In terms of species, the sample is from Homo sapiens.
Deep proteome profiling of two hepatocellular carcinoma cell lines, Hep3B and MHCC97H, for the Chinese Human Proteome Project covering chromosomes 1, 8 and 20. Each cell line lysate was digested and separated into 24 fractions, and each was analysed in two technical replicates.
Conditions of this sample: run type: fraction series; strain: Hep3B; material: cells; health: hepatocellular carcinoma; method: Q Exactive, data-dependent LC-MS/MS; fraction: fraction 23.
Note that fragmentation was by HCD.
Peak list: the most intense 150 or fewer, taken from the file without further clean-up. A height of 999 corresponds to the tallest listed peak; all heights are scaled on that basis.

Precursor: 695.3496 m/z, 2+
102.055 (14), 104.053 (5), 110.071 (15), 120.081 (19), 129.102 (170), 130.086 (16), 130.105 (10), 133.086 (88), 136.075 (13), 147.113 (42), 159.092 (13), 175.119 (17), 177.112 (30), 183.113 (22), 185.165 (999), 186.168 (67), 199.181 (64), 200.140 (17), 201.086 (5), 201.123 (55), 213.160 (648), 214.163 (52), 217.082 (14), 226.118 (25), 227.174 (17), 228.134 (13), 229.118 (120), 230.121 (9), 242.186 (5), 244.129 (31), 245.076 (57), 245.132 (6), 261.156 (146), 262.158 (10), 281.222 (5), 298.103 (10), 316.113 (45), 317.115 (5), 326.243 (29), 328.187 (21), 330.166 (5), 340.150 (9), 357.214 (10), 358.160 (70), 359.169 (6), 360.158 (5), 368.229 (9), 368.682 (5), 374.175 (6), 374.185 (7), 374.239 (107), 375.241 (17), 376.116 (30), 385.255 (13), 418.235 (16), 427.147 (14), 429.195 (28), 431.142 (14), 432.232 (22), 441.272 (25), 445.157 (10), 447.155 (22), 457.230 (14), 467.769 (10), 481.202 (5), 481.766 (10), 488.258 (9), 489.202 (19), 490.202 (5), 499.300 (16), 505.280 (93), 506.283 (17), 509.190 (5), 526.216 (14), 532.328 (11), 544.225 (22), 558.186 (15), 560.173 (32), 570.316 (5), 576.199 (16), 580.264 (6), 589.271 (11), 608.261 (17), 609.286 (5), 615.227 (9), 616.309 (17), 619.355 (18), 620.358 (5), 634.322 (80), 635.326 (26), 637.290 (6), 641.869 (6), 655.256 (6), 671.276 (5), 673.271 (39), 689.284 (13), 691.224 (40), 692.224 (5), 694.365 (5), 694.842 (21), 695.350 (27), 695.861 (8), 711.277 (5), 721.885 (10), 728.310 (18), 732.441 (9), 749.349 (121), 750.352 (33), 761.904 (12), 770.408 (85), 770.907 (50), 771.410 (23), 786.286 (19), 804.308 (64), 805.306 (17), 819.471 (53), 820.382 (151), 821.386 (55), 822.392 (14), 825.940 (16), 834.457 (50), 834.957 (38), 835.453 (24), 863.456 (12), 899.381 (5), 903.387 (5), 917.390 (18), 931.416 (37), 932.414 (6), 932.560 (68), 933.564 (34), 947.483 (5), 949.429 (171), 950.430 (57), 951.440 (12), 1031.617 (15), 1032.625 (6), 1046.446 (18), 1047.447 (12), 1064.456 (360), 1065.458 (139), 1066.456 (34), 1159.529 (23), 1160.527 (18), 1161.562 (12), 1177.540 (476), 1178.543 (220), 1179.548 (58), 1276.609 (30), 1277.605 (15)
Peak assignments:
a2	185.165
b2	213.160
y10	1177.540
y9	1064.456
y10 isotope	1178.543
y8	949.429
y1-H2O	129.102
y7	820.382
y2	261.156
y9 isotope	1065.458
y6	749.349
int. LD	229.118
y3	374.239
y4	505.280
y5	634.322
int. LDE	358.160
a2 isotope	186.168
y10 2nd isotope	1179.548
int. DE	245.076
y8 isotope	950.430
int. LD-CO	201.123
y7 isotope	821.386
b2 isotope	214.163
int. DEA	316.113
y1	147.113
y8-H2O	931.416
y9 2nd isotope	1066.456
y6 isotope	750.352
y2-NH3	244.129
y11	1276.609
int. DEM	376.116
b3	326.243
int. LDEA	429.195
parent++	695.350
y5 isotope	635.326
b4	441.272
y10-H2O	1159.529
int. ADEM	447.155
int. VLD	328.187
int. DEML	489.202
y9-H2O	1046.446
y10-H2O isotope	1160.527
y5-H2O	616.309
y4 isotope	506.283
int. LN-CO	200.140
y3 isotope	375.241
y1-NH3	130.086
y11 isotope	1277.605
imm. E	102.055
int. DE-CO	217.082
int. VLDE	457.230
int. DEAD	431.142
y7 2nd isotope	822.392
int. LN	228.134
y9-H2O isotope	1047.447
y8 2nd isotope	951.440
y10++	589.271
int. EADE	445.157
y3-NH3	357.214
y1-H2O isotope	130.105
int. DEA-H2O	298.103
y2 isotope	262.158
int. LD isotope	230.121
y4-NH3	488.258
int. LDE-H2O	340.150
y8-H2O isotope	932.414
y10-H2O++	580.264
int. EML	374.175
int. ML	245.132
int. EA	201.086
int. DEML isotope	490.202
b5	570.316
int. DEA isotope	317.115
imm. M	104.053
Top candidate: LVLDEADEMLNK (confidence 99%)
Calculated monoisotopic mass: 1388.6857 Da
Precursor error: -0.8 ppm
Protein: Eukaryotic initiation factor 4A-III (EIF4A3, P38919)